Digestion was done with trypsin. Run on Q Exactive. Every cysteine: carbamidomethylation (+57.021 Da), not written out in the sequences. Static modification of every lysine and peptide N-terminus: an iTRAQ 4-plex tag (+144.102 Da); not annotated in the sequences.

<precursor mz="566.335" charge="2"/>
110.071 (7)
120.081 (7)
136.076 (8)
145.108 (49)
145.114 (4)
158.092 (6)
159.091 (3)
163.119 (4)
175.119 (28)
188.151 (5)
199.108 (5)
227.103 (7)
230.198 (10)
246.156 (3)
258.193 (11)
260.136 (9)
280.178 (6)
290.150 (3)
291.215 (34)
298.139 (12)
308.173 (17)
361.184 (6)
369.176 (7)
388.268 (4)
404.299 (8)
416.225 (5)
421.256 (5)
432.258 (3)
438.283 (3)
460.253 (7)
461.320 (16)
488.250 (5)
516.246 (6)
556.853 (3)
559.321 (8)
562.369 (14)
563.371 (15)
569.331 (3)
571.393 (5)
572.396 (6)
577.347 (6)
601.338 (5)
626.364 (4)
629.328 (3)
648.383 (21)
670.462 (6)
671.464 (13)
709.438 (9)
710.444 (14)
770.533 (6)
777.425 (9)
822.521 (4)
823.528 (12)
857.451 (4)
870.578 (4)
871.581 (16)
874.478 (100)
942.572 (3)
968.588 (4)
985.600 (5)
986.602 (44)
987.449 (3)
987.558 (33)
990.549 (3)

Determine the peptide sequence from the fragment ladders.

Precursor m/z 566.335 at 2+ works out to 1130.655 Da neutral mass.

y ladder, starting at 19.018 for water plus a proton, read from the C-terminus:
y1 175.119: +156.101 = R
y2 246.156: +71.037 = A
y? 577.347: +331.191 = an open gap
y? 648.383: +71.036 = A
y? 777.425: +129.042 = E
y? 874.478: +97.053 = P
Subtract the last y ion from the whole peptide (MH+): 257.18 = L/I with the terminal +144.10

From a start of one proton (1.007), the b ions read from the N-terminal end:
b1 258.193: +257.186 = L/I with the terminal +144.10
b? 626.364: +368.171 = an open gap

Between the cleavages of b 626.364 and y 577.347, by the precursor mass: 71.04 = A
Between the cleavages of b 626.364 and y 246.156, by the precursor mass: 260.15 = a gap consistent with F + L/I

Together the steps give LPEAA(260.15 Da)AR, with each open stretch written as its mass. I and L are not distinguished.

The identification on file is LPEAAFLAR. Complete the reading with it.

FL weighs 260.152, for the gap of 260.15.
Peptide mass: 1130.657 Da (calculated).

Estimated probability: 0.99
Explained peaks:
| m/z | ion |
|---|---|
| 175.119 | y1 +R |
| 246.156 | y2 +A |
| 577.347 | y5 +AFL |
| 648.383 | y6 +A |
| 777.425 | y7 +E |
| 874.478 | y8 +P |
| 258.193 | b1 +L |
| 626.364 | b5 |
| 158.092 | y1-NH3 |
| 857.451 | y8-NH3 |
| 230.198 | a1 |
| 290.150 | int(AAF) |
| 298.139 | int(PEA) |
| 369.176 | int(PEAA) |
| 516.246 | int(PEAAF) |
| 629.328 | int(PEAAFL) |
| 120.081 | F immonium |
| 145.108 | intact tag |